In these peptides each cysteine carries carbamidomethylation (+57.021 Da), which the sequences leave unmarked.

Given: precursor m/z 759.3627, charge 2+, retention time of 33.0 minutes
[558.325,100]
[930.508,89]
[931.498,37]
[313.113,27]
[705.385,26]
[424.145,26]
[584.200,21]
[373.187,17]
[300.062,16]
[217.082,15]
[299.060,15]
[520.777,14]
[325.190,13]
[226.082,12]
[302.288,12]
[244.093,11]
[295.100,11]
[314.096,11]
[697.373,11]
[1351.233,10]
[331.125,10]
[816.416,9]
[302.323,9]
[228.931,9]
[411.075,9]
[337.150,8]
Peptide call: ENSEQPQFPGK[+42.0106]SK (85%); alternatively another sequence or form (15%)
Modifications: acetylation on K11 | Molecular formula: C65H100N18O24 | Monoisotopic mass: 1516.7158 Da | Error: -3.3 ppm | Intensity explained: 58% | Cleavages seen: 4 of 12 | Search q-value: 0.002 | Stretches of unproven order: E1-N2, E4-Q5, P6-F8, P9-K13
Annotated peaks:
mz,ion
217.08,SE internal
226.08,b2-H2O
244.09,b2
313.11,b3-H2O
314.10,b3-NH3
325.19,PGK[+42.0106] internal
331.13,b3
373.19,PQF internal
520.78,y9-H2O^2
558.33,y5
930.51,y8

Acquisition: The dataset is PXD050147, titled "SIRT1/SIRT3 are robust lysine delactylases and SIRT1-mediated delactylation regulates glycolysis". The analysed material came from Homo sapiens. Sample details: strain: HepG2; material: cells; health: hepatoblastoma; genotype: wild type; extract: lysine acetylation peptide enrichment (pan anti-Kac). Enzyme: trypsin. Acquisition details: instrument Q Exactive HF, fragmentation HCD.